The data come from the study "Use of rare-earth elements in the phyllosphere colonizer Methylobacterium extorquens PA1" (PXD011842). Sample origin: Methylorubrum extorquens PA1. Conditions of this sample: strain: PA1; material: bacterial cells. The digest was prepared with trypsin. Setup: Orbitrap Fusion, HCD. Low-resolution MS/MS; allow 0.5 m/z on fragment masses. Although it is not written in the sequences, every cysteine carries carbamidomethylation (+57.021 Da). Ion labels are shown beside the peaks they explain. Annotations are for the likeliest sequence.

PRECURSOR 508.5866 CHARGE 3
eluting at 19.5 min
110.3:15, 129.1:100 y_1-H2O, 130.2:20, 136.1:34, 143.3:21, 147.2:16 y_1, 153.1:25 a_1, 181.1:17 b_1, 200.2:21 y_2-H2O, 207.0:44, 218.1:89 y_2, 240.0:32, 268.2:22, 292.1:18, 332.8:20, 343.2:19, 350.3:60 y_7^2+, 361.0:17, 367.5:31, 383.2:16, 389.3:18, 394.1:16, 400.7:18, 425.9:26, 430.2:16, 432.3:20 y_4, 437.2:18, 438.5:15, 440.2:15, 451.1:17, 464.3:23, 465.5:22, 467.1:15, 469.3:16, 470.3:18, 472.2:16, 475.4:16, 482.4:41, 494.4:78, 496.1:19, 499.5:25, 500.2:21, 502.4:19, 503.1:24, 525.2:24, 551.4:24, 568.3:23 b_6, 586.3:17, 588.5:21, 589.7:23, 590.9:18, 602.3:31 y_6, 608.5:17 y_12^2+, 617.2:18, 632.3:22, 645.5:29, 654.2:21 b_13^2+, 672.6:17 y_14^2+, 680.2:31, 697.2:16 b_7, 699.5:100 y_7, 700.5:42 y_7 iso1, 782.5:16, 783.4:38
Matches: {"[+43.0058]-HGASGDEKPGLVDAK": "leaning, 80%"}
Precursor neutral mass: 1522.738 Da